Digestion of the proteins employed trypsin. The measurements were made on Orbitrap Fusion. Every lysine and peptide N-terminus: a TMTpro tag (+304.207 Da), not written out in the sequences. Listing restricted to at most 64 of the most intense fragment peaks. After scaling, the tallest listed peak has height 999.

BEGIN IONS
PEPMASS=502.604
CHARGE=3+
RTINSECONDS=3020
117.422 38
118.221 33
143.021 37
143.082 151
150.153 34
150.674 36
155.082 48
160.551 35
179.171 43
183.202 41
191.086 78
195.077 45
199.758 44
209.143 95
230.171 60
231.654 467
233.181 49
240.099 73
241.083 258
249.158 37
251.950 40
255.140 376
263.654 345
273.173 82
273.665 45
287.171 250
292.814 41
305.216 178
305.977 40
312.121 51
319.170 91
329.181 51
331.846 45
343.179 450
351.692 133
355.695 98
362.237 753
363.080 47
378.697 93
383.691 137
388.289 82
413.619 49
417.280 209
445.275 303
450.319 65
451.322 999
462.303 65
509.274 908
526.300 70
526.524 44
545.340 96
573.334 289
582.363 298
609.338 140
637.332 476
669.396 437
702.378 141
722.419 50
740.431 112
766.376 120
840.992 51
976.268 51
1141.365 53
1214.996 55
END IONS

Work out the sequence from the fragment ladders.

Charge 3+ and m/z 502.604 put the neutral mass of the precursor at 1504.790 Da.

Beginning at water plus a proton (19.018), read the y ions from the C-terminus:
y1 451.322: +432.304 = K(+304.21)
y2 582.363: +131.041 = M
y3 669.396: +87.033 = S
y4 740.431: +71.035 = A
From the last y ion to the whole peptide (MH+): 765.37 = a gap (residues unknown)

b ladder (N-terminus first), start = proton (1.007):
b1 362.237: +361.230 = G with the terminal +304.21
b2 509.274: +147.037 = M(+15.99)
b3 637.332: +128.058 = Q
b4 766.376: +129.044 = E

matched_peptide = GM(ox)QEASMK; calculated_mass = 1504.787 Da.

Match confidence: 0.99
Annotation:
- 305.216: intact tag
- 362.237: b_1
- 445.275: b_2-CH4SO
- 451.322: y_1
- 509.274: b_2
- 573.334: b_3-CH4SO
- 582.363: y_2
- 609.338: a_3
- 637.332: b_3
- 669.396: y_3
- 702.378: b_4-CH4SO
- 722.419: y_4-H2O
- 740.431: y_4
- 766.376: b_4